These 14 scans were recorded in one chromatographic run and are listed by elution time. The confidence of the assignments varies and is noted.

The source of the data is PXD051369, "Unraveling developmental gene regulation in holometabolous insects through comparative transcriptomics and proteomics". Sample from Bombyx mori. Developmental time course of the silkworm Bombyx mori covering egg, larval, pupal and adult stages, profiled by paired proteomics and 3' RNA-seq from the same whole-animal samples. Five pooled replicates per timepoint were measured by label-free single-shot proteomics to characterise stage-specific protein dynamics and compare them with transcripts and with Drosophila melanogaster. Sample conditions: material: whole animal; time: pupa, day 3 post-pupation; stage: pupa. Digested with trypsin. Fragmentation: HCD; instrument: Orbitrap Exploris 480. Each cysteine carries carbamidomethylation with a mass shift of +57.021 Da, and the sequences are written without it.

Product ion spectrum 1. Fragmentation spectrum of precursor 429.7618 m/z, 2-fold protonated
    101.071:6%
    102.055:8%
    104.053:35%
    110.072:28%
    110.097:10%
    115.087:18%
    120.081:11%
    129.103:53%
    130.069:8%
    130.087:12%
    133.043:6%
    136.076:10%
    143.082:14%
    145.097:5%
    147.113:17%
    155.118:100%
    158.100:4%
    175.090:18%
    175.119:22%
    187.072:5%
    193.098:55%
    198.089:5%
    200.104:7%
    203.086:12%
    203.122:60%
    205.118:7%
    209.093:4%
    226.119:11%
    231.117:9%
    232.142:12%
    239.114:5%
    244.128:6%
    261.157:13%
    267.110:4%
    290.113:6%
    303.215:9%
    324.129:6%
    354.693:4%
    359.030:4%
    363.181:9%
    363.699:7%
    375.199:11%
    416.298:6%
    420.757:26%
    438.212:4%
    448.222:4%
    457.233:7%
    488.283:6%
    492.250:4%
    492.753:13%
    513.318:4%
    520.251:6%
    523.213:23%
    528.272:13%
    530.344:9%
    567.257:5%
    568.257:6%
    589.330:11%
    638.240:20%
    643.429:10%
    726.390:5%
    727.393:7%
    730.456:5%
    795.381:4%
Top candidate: QSLNIKR [0.90]
Calculated mass: 857.5083 Da
Explained intensity: 12%
Cleavages seen: 6 of 6
Measured neutral mass: 857.509 Da
Fragment annotation: 101.071 a1, 175.119 y1, 198.089 b2-H2O, 303.215 y2, 416.298 y3, 420.757 prec-H2O++, 513.318 y4-NH3, 530.344 y4, 643.429 y5, 730.456 y6
Probable co-eluting peptide: VMAAGEHTINNK [z=3] - 147.113 y1, 231.117 b2, 261.157 y2, 375.199 y3, 488.283 y4, 589.330 y5, 726.390 y6

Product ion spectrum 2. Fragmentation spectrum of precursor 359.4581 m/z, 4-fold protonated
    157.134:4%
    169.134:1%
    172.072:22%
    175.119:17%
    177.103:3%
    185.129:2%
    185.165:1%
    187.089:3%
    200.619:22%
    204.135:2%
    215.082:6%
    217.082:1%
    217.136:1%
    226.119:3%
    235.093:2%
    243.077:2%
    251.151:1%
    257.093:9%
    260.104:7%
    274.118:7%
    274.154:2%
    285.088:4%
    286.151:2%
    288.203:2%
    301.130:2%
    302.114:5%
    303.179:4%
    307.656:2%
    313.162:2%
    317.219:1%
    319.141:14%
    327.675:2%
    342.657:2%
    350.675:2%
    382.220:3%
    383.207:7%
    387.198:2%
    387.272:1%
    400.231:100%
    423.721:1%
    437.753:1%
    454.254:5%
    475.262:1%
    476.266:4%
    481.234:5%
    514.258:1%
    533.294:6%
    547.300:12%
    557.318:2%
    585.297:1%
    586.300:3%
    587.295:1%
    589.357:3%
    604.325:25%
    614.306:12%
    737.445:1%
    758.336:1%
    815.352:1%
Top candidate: ALHPAAHHNVVLR [0.90]
Calculated mass: 1433.8004 Da
Explained intensity: 10%
Cleavages seen: 7 of 12
Measured neutral mass: 1433.803 Da
Fragment annotation: 157.134 a2, 175.119 y1, 185.129 b2, 288.203 y2, 383.207 b11+++, 387.272 y3, 437.753 y7++, 557.318 y10++, 737.445 y6

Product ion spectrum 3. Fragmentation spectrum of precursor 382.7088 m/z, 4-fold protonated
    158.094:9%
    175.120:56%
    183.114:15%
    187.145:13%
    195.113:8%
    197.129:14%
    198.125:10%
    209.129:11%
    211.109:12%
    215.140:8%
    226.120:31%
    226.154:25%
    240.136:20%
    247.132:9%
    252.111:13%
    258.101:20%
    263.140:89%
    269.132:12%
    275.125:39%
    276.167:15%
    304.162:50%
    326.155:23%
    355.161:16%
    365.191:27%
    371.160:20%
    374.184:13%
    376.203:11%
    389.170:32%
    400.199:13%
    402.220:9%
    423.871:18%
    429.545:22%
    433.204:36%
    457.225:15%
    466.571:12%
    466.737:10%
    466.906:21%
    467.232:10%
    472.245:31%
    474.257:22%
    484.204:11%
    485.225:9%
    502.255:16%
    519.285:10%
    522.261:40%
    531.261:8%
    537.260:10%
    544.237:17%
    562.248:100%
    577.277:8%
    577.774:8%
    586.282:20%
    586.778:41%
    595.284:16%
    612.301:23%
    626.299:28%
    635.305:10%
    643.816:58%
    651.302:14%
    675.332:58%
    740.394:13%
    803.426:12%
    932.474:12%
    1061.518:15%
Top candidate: LKPQEEKIEEER [0.90]
Calculated mass: 1526.7940 Da
Explained intensity: 53%
Cleavages seen: 11 of 11
Measured neutral mass: 1526.806 Da
Fragment annotation: 158.094 y1-NH3, 175.120 y1, 198.125 internal PQ-CO, 226.120 internal PQ, 226.154 internal KP, 304.162 y2, 355.161 internal PQE, 402.220 y6++, 429.545 y10+++, 433.204 y3, 466.737 y7++, 472.245 y11+++, 484.204 internal PQEE, 522.261 y8-H2O++, 531.261 y8++, 544.237 y4-H2O, 562.248 y4, 586.282 y9-H2O++, 586.778 y9-NH3++, 595.284 y9++, 612.301 internal PQEEK, 635.305 y10-NH3++, 643.816 y10++, 675.332 y5, 803.426 y6, 932.474 y7, 1061.518 y8

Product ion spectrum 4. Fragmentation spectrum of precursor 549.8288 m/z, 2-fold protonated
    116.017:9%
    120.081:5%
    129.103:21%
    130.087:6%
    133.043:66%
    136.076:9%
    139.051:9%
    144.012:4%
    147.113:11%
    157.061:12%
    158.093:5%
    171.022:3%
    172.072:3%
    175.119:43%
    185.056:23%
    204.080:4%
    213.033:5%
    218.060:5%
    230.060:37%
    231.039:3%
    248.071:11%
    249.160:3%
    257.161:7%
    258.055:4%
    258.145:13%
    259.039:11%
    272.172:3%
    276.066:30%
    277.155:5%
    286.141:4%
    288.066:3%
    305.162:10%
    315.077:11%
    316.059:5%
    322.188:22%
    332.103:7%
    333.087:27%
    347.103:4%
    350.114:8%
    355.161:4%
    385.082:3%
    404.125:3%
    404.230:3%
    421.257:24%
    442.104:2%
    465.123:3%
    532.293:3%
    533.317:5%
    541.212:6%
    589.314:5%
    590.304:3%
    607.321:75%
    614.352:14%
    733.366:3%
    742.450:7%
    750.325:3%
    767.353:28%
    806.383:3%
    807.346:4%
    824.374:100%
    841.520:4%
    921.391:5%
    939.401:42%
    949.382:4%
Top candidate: SGLVKPEQLK [0.90]
Calculated mass: 1097.6445 Da
Explained intensity: 12%
Cleavages seen: 4 of 9
Measured neutral mass: 1097.643 Da
Fragment annotation: 129.103 y1-H2O, 130.087 y1-NH3, 147.113 y1, 258.145 b3, 421.257 y7++, 614.352 y5, 742.450 y6, 841.520 y7
Probable co-eluting peptide: CDGCGEVFR [z=2] - 175.119 y1, 276.066 b2, 322.188 y2, 333.087 b3, 607.321 y5, 767.353 y6, 824.374 y7, 939.401 y8

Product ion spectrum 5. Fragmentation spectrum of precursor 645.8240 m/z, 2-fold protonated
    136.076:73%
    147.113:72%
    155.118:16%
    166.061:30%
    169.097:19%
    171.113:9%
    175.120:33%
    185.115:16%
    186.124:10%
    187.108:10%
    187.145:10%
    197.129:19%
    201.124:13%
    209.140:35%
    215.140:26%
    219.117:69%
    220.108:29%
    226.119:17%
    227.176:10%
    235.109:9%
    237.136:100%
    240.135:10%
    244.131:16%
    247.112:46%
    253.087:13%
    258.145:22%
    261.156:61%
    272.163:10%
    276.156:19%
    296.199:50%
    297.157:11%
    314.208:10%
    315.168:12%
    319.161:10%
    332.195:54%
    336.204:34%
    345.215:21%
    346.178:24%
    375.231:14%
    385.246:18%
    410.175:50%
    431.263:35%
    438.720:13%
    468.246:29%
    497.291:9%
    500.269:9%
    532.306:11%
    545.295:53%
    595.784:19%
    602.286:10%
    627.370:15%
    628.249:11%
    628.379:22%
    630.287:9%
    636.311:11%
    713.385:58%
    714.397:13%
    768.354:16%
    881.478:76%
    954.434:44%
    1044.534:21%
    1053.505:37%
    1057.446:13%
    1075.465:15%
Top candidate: M(+15.99)VYPAPAPAETK [0.80] or M(+15.99)VYPAPAPATEK [0.10]
Measured neutral mass: 1289.633 Da
Fragment annotation (best match): 136.076 imm Y, 147.113 y1, 219.117 a2, 240.135 internal APA, 247.112 b2, 346.178 b3-CH4SO, 410.175 b3, 545.295 y5, 713.385 y7, 881.478 y9, 1044.534 y10

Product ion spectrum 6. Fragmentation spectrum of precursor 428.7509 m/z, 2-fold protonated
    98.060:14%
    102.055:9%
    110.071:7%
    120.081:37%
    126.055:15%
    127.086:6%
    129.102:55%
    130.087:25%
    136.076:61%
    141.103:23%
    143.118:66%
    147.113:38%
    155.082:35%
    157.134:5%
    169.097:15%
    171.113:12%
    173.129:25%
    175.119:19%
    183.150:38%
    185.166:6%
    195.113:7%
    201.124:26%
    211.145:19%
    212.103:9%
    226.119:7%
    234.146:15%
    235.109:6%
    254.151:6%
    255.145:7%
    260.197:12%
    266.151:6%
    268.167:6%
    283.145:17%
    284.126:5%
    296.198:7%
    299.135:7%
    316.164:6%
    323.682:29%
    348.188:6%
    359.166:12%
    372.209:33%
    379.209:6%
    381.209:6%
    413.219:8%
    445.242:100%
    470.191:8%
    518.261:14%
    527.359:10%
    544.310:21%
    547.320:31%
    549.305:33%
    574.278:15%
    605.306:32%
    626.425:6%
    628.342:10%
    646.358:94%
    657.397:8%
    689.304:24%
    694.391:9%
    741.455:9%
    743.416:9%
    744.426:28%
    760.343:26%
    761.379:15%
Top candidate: LPPPAFSK [0.99]
Calculated mass: 855.4854 Da
Explained intensity: 35%
Cleavages seen: 5 of 7
Measured neutral mass: 855.487 Da
Fragment annotation: 120.081 imm F, 129.102 y1-H2O, 130.087 y1-NH3, 147.113 y1, 183.150 a2, 211.145 b2, 234.146 y2, 266.151 y5-H2O++, 316.164 internal PAF, 323.682 y6++, 372.209 y7++, 413.219 internal PPAF, 549.305 y5, 628.342 y6-H2O, 646.358 y6, 743.416 y7

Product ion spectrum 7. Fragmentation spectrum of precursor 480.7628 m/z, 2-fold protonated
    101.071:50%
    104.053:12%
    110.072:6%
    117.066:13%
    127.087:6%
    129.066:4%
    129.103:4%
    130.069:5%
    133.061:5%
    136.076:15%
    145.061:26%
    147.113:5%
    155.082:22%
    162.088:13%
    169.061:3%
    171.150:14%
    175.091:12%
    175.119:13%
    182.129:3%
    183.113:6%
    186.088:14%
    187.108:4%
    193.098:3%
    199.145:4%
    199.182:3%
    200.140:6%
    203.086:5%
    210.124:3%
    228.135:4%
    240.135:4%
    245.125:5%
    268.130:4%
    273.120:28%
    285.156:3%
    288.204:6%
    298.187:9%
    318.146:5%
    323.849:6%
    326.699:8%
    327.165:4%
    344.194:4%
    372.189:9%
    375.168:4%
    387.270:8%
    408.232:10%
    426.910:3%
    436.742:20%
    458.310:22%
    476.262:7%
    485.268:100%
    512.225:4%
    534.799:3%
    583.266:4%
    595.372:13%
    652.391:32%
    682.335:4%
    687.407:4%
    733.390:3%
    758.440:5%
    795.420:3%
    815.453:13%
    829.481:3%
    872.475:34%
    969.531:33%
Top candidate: MAADAIAAVK [0.90]
Calculated mass: 959.5110 Da
Explained intensity: 7%
Cleavages seen: 4 of 9
Measured neutral mass: 959.511 Da
Fragment annotation: 104.053 imm M, 129.103 y1-H2O, 147.113 y1, 175.091 a2, 203.086 b2, 687.407 y7, 758.440 y8, 829.481 y9

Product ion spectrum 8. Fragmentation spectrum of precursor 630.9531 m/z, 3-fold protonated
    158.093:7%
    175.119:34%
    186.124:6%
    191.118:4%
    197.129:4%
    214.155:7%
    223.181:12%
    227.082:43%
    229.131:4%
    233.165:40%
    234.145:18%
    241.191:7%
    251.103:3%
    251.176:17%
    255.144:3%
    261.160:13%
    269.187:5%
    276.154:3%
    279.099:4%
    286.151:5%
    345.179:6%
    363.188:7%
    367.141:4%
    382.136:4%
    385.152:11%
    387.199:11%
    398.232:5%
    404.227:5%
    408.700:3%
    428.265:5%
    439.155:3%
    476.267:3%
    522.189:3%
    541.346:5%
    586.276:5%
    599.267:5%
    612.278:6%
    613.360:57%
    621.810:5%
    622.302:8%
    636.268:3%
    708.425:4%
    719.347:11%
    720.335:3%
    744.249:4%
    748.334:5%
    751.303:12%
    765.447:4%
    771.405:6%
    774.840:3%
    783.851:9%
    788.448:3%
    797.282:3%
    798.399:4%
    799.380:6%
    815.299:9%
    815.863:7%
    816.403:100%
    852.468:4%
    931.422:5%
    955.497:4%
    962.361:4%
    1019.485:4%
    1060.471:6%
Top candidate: LFAGTM(+15.99)GHEDPPGNFER [0.99]
Calculated mass: 1889.8366 Da
Explained intensity: 43%
Cleavages seen: 8 of 16
Measured neutral mass: 1889.837 Da
Fragment annotation: 158.093 y1-NH3, 175.119 y1, 233.165 a2, 261.160 b2, 286.151 y2-H2O, 382.136 internal HED, 408.700 y7++, 439.155 internal GHED, 599.267 y10++, 622.302 y5, 719.347 y6, 783.851 y15-CH4SO++, 798.399 y7-H2O, 799.380 y7-NH3, 815.863 y15++, 816.403 y7, 931.422 y8, 1060.471 y9

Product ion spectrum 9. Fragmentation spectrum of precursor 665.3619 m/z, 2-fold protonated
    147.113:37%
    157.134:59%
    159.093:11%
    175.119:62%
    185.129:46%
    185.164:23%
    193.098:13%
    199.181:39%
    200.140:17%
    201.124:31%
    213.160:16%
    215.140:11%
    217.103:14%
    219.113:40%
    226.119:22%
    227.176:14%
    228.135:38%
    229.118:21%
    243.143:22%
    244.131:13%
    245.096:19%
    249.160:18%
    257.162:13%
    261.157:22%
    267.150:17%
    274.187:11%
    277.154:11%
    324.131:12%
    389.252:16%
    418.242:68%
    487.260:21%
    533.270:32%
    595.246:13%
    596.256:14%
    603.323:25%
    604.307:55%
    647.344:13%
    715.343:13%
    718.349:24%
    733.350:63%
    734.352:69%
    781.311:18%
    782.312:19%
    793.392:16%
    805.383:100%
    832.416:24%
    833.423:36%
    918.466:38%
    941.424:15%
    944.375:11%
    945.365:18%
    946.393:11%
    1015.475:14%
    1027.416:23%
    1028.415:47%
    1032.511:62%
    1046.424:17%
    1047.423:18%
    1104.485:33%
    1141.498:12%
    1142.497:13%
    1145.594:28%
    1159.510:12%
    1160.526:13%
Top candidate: AIINISDNTNVR [0.99]
Calculated mass: 1328.7048 Da
Explained intensity: 28%
Cleavages seen: 8 of 11
Measured neutral mass: 1328.709 Da
Fragment annotation: 157.134 a2, 175.119 y1, 185.129 b2, 257.162 y2-NH3, 274.187 y2, 603.323 y5, 718.349 y6, 805.383 y7, 918.466 y8, 1015.475 y9-NH3, 1032.511 y9, 1145.594 y10
Probable co-eluting peptide: DGDAVHGEYTLVEADGSVR [z=3] - 418.242 y4, 533.270 y5, 595.246 b6, 604.307 y6, 733.350 y7, 781.311 b8, 832.416 y8, 944.375 b9

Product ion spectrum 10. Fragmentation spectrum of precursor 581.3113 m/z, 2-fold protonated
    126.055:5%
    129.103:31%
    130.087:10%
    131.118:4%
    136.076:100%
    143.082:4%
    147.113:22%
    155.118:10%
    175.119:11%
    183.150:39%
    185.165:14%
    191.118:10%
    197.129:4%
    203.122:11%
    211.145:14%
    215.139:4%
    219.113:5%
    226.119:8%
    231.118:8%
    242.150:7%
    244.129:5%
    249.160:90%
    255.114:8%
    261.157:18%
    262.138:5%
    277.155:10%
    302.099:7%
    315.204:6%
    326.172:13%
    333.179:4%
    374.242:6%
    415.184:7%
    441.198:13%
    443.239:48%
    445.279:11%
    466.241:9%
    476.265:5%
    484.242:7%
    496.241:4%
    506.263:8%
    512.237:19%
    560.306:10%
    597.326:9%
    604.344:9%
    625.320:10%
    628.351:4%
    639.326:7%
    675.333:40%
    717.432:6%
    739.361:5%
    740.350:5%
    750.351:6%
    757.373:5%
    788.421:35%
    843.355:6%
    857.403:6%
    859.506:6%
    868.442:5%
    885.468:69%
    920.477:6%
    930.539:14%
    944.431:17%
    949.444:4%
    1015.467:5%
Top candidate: YIPLDDALNK [0.99]
Calculated mass: 1160.6077 Da
Explained intensity: 69%
Cleavages seen: 8 of 9
Measured neutral mass: 1160.608 Da
Fragment annotation: 129.103 y1-H2O, 130.087 y1-NH3, 136.076 imm Y, 147.113 y1, 183.150 internal IP-CO, 211.145 internal IP, 244.129 y2-NH3, 249.160 a2, 261.157 y2, 277.155 b2, 302.099 internal DDA, 326.172 internal PLD, 374.242 y3, 415.184 internal LDDA, 441.198 internal PLDD, 443.239 y8++, 445.279 y4, 512.237 internal PLDDA, 560.306 y5, 625.320 internal PLDDAL, 675.333 y6, 788.421 y7, 868.442 y8-NH3, 885.468 y8
Probable co-eluting peptide: FASSMYGPFR [z=2] - 175.119 y1, 219.113 b2, 476.265 y4, 639.326 y5, 857.403 y7, 944.431 y8, 1015.467 y9

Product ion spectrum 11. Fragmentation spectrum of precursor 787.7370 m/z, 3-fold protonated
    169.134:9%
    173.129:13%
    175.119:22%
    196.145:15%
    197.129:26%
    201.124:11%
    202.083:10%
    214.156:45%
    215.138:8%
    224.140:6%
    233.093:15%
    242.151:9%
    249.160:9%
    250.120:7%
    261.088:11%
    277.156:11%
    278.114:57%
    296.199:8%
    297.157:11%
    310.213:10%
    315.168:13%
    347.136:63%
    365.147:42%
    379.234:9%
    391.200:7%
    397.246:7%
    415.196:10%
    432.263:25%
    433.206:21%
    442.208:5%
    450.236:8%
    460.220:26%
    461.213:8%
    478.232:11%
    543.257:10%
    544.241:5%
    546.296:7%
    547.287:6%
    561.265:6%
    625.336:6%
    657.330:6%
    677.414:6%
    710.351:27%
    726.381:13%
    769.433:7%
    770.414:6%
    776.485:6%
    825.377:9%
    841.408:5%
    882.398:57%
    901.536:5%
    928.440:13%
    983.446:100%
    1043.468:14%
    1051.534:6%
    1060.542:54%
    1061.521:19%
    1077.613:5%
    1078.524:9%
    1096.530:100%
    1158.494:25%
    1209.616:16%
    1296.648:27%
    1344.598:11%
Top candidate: QIPNRIPVVSVDDSDTSSYIR [0.90]
Calculated mass: 2360.1972 Da
Explained intensity: 22%
Cleavages seen: 9 of 20
Measured neutral mass: 2360.189 Da
Fragment annotation: 175.119 y1, 214.156 a2, 224.140 b2-H2O, 242.151 b2, 296.199 internal PVV, 310.213 internal IPV, 625.336 y5, 677.414 internal PNRIPV, 726.381 y6, 841.408 y7, 901.536 b8-NH3, 928.440 y8, 1043.468 y9, 1051.534 y19-H2O++, 1060.542 y19++, 1158.494 y10, 1344.598 y12

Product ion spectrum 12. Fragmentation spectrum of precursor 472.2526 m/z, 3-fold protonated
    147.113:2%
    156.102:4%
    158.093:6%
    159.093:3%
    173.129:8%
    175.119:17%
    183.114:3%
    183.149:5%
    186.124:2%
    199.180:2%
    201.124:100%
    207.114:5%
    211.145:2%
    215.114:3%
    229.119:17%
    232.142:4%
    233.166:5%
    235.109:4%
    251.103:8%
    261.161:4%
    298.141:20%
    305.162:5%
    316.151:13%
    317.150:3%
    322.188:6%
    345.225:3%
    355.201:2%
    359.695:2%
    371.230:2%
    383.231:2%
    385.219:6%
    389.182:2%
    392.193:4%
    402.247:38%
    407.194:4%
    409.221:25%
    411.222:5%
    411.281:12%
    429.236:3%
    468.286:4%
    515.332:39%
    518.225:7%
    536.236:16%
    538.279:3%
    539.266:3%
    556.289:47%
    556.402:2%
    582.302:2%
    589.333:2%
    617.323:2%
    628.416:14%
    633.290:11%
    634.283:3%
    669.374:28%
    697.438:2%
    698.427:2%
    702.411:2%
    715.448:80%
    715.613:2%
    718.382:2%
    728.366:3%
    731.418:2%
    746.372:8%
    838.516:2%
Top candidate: DYKEPILFSFR [0.99]
Calculated mass: 1413.7293 Da
Explained intensity: 33%
Cleavages seen: 8 of 10
Measured neutral mass: 1413.736 Da
Fragment annotation: 158.093 y1-NH3, 175.119 y1, 251.103 a2, 305.162 y2-NH3, 317.150 b5++, 322.188 y2, 355.201 internal KEP, 389.182 b3-H2O, 392.193 y3-NH3, 407.194 b3, 409.221 y3, 468.286 internal KEPI, 518.225 b4-H2O, 536.236 b4, 538.279 y4-H2O, 539.266 y4-NH3, 556.289 y4, 633.290 b5, 669.374 y5, 718.382 a6, 728.366 b6-H2O, 746.372 b6
Probable co-eluting peptide: DISLLGLGR [z=2] - 229.119 b2, 232.142 y2, 316.151 b3, 345.225 y3, 402.247 y4, 429.236 b4, 515.332 y5, 628.416 y6, 715.448 y7

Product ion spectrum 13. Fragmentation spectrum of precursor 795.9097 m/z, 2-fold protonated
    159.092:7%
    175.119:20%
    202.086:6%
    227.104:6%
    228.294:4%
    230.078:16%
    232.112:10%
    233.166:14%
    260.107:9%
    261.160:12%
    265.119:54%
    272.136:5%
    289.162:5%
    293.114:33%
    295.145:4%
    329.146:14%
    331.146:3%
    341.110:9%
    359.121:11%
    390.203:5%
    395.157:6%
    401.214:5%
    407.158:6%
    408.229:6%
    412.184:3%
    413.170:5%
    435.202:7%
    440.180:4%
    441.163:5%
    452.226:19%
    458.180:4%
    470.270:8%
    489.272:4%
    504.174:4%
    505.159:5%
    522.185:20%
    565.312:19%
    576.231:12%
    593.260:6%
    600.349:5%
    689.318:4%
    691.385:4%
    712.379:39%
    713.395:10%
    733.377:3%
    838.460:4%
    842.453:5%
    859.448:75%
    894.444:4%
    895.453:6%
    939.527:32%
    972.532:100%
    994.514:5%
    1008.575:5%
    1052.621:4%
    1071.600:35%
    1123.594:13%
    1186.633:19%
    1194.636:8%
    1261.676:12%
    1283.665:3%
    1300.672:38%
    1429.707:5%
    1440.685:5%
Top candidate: CVAPGLVWYLDAAR [0.45]
Measured neutral mass: 1589.805 Da
Fragment annotation: 159.092 imm W, 175.119 y1, 232.112 a2, 260.107 b2, 331.146 b3, 894.444 y7
Probable co-eluting peptide: FLEVIKPFCSILPEIAKPER [z=3] - 261.160 b2, 390.203 b3, 401.214 y3, 489.272 b4, 600.349 y5, 939.527 y8

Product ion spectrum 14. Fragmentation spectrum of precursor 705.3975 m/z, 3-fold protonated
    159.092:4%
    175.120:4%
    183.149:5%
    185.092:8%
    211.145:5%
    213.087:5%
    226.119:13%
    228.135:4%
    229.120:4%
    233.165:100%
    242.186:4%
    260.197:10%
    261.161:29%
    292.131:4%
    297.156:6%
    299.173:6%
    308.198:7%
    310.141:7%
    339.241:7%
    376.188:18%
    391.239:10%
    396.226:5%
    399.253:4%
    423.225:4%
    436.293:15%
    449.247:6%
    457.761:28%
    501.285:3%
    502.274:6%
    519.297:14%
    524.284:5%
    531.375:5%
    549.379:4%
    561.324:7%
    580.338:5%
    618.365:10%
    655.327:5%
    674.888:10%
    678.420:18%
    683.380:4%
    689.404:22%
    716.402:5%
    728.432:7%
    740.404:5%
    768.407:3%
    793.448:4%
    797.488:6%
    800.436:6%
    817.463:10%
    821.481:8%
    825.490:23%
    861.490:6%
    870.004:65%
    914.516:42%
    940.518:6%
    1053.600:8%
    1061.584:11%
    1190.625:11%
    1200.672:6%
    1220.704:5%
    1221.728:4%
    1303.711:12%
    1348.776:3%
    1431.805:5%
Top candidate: FLDPPLKLEFPQAVQMLK [0.99]
Calculated mass: 2113.1646 Da
Explained intensity: 87%
Cleavages seen: 14 of 17
Measured neutral mass: 2113.171 Da
Fragment annotation: 183.149 internal PL-CO, 185.092 internal DP-CO, 211.145 internal PL, 213.087 internal DP, 226.119 internal PQ, 228.135 internal VQ, 229.120 internal LD, 233.165 a2, 242.186 y2-H2O, 260.197 y2, 261.161 b2, 297.156 internal PQA, 299.173 internal QAV, 308.198 internal PPL, 310.141 internal DPP, 339.241 internal PLK, 376.188 b3, 391.239 y3, 396.226 internal PQAV, 423.225 internal LDPP, 436.293 internal PPLK, 449.247 y8-NH3++, 457.761 y8++, 501.285 y4-H2O, 502.274 y4-NH3, 519.297 y4, 524.284 internal PQAVQ, 549.379 internal PPLKL, 580.338 y15+++, 618.365 y5, 655.327 internal PQAVQM, 678.420 internal PPLKLE, 683.380 b6, 689.404 y6, 716.402 y12++, 728.432 internal PLKLEF, 740.404 b13-NH3++, 800.436 y7-NH3, 817.463 y7, 821.481 y14++, 861.490 y15-NH3++, 870.004 y15++, 914.516 y8, 1053.600 b9, 1061.584 y9, 1190.625 y10, 1200.672 b10, 1303.711 y11, 1431.805 y12